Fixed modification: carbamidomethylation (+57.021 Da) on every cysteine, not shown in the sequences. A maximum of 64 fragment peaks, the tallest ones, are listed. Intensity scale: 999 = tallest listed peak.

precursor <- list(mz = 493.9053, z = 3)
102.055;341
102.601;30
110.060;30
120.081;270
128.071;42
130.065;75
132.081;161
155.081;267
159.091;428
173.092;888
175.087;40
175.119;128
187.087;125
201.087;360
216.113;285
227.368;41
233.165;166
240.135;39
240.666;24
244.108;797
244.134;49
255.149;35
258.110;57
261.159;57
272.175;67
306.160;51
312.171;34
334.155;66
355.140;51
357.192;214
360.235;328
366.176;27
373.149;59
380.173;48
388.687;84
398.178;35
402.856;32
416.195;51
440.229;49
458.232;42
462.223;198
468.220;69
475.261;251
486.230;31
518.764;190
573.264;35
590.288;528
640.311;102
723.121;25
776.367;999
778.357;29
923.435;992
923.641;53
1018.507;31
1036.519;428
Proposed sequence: AEGWLFWDDGKR
Estimated confidence: 0.99
Modified residues: none; Monoisotopic mass: 1478.6943 Da; Matched intensity: 85%; Cleavages seen: 9 of 11; Neutral mass: 1478.694 Da; Stretches of unproven order: A1-E2, G10-K11
Matched peaks: [(175.12, "y1"), (360.24, "y3"), (475.26, "y4"), (590.29, "y5"), (776.37, "y6"), (388.69, "y6^2"), (923.44, "y7"), (462.22, "y7^2"), (1036.52, "y8"), (518.76, "y8^2"), (640.31, "y10^2"), (201.09, "b2"), (258.11, "b3"), (458.23, "y4-NH3"), (573.26, "y5-NH3"), (380.17, "y6-NH3^2"), (1018.51, "y8-H2O"), (173.09, "a2"), (216.11, "internal-GW-CO"), (233.17, "internal-LF-CO"), (244.11, "internal-GW"), (261.16, "internal-LF"), (306.16, "internal-FW-CO"), (334.16, "internal-FW"), (355.14, "internal-EGW-H2O"), (357.19, "internal-GWL"), (373.15, "internal-EGW"), (102.06, "immonium E"), (120.08, "immonium F"), (159.09, "immonium W")]

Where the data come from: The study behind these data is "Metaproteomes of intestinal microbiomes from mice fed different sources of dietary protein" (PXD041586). Conditions of this sample: strain: C57BL/6J; material: feces; treatment: 20% casein protein diet. Digestion: trypsin. How were the spectra acquired? On Q Exactive HF, using HCD.